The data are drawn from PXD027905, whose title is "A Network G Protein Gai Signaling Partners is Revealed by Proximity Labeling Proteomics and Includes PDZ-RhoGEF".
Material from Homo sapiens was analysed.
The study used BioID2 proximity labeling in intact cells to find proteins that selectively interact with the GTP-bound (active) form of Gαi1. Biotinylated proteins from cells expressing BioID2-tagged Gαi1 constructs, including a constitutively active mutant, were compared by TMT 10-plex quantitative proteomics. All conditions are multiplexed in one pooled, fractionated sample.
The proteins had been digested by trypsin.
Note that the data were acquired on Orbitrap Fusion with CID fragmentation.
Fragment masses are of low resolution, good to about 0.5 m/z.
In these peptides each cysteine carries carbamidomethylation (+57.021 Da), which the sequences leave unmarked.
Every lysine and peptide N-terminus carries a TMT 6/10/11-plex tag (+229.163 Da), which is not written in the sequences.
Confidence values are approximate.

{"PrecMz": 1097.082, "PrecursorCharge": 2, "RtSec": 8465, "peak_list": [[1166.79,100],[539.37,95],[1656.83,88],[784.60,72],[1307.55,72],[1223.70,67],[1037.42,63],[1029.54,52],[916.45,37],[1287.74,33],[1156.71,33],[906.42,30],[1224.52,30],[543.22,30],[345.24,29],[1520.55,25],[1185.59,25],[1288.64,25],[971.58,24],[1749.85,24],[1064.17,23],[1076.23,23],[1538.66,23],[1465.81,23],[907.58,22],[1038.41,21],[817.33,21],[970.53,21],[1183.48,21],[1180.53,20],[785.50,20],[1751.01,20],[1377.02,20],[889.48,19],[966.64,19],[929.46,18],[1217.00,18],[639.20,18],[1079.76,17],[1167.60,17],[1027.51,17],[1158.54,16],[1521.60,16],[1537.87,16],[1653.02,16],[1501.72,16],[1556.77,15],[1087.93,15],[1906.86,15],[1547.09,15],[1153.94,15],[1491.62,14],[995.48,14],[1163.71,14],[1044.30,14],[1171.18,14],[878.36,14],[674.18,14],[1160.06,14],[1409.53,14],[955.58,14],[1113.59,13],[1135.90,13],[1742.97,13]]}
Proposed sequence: DVVLQWGEMPTSVAYIR - secure
Elemental formula: C97[13C]4H158N23[15N]O28S | Intensity explained: 44% | Protein: Mitogen-activated protein kinase kinase kinase kinase 4 (MAP4K4, O95819) | Position in protein: 1153-1169 | Species: Homo sapiens
Assignments:
ion	m/z
b1+	345.24
b3+	543.22
b5+	784.60
b5+ M+1	785.50
y8-NH3+	889.48
y8+	906.42
y8+ M+1	907.58
b6+	970.53
b7+	1027.51
y9+	1037.42
y9+ M+1	1038.41
prec-H2O++	1087.93
b8+	1156.71
y10+	1166.79
y10+ M+1	1167.60
y11+	1223.70
y11+ M+1	1224.52
b9+	1287.74
b9+ M+1	1288.64
y12+	1409.53
y13+	1537.87
b14+	1742.97
y15+	1749.85
y15+ M+1	1751.01